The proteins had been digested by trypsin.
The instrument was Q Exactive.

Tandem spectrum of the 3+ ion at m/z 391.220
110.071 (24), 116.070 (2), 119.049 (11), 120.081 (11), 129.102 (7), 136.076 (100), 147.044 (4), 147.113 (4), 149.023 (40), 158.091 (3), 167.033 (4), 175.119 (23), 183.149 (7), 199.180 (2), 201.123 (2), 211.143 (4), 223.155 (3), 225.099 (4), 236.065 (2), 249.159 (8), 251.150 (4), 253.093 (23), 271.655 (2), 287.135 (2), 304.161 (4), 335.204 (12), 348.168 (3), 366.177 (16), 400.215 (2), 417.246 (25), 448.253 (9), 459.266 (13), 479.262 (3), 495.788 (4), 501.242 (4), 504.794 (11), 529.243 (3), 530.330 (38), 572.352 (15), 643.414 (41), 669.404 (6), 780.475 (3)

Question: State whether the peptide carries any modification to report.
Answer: No, none to report.

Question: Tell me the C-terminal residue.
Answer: Arginine (R).

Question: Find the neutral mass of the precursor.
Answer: The value is 1170.638 Da, the product of (m/z − 1.00728) and 3.

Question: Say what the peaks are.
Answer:
y1 175.119
y2 304.161
y3 417.246
y4 530.330
y5 643.414
y6 780.475
y7++ 448.253
y8++ 504.794
b4 529.243
y1-NH3 158.091
y2-NH3 287.135
y3-NH3 400.215
y8-H2O++ 495.788
a2 249.159
a4 501.242
internal HL-CO 223.155
internal DH-CO 225.099
internal HL 251.150
internal DH 253.093
internal LDH 366.177
internal LDHL 479.262
Imm-H 110.071
Imm-Y 136.076

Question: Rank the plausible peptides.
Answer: YLDHLIIER
ID confidence: very high

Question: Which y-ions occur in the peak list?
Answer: y1, y2, y3, y4, y5, y6, y7 and y8.